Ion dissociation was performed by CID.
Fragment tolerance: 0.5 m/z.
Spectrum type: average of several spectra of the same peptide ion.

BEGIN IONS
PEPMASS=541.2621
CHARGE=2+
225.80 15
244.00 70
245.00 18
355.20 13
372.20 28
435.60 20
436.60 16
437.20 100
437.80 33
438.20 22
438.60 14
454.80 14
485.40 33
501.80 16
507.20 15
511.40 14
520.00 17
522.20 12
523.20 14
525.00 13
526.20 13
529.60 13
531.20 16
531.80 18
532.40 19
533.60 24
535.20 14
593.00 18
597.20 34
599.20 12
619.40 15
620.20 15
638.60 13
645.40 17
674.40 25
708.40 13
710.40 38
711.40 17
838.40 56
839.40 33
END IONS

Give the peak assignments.
- 244.00: y2
- 372.20: y3
- 485.40: y4
- 645.40: y5
- 437.20: b4
- 597.20: b5
- 710.40: b6
- 838.40: b7
- 355.20: y3-NH3
- 532.40: p-H2O 2+
- 711.40: b6 isotope
- 839.40: b7 isotope

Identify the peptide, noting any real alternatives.
Q(-17.03)PPMC(+57.02)LQPK
Certainty: 90%

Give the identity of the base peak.
m/z 437.20 corresponds to b4, i.e. the first 4 residues (QPPM), charge 1+.

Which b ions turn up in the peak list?
b4, b5, b6 and b7.